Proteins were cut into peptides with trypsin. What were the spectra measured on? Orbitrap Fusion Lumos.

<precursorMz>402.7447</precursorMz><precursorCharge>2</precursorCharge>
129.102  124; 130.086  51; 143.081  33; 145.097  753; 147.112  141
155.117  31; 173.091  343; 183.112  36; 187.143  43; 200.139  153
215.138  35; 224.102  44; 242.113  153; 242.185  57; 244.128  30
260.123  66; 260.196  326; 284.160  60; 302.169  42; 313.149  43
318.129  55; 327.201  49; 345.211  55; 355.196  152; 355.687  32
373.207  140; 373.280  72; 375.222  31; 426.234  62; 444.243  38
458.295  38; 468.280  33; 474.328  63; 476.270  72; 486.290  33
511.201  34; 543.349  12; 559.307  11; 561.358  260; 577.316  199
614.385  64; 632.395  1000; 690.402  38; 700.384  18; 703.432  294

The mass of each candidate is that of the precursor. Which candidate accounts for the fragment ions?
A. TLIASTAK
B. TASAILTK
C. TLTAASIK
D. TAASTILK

Selected: D, TAASTILK. The number of matched b and y ions is 4 for A, 7 for B, 4 for C and 9 for D.

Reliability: 99%
Peak identities: 147.112 y1; 260.196 y2; 373.280 y3; 474.328 y4; 561.358 y5; 632.395 y6; 703.432 y7; 173.091 b2; 244.128 b3; 129.102 y1-H2O; 130.086 y1-NH3; 242.185 y2-H2O; 543.349 y5-H2O; 614.385 y6-H2O; 313.149 b4-H2O; 145.097 a2; 143.081 internal AA; 187.143 internal TI-CO; 215.138 internal TI; 242.113 internal AST-H2O; 260.123 internal AST; 284.160 internal STI-H2O; 302.169 internal STI; 373.207 internal ASTI